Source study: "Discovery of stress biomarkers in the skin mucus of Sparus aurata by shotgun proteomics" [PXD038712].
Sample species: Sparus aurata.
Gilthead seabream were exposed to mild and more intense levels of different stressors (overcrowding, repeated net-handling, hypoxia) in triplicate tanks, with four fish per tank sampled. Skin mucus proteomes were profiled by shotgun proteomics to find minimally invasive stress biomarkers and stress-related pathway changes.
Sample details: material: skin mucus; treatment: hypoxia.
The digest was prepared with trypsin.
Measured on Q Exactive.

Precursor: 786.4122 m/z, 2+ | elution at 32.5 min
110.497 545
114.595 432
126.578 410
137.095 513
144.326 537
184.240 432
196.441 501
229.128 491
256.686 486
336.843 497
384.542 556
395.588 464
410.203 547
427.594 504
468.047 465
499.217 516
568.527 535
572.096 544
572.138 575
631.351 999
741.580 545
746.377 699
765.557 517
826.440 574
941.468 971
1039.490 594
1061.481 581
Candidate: LRQIAEDDLSQQR (90%)
Monoisotopic mass: 1570.8063 Da; Error: +2.2 ppm; Share of listed intensity explained: 25%; Cleavages seen: 3 of 12; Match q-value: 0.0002; Organism: Sparus aurata; Order taken from the database: L1-I4, A5-D7, L9-R13
Peak identities:
ion	m/z
y5	631.351
b8	941.468
y6	746.377
y9	1061.481
b7	826.440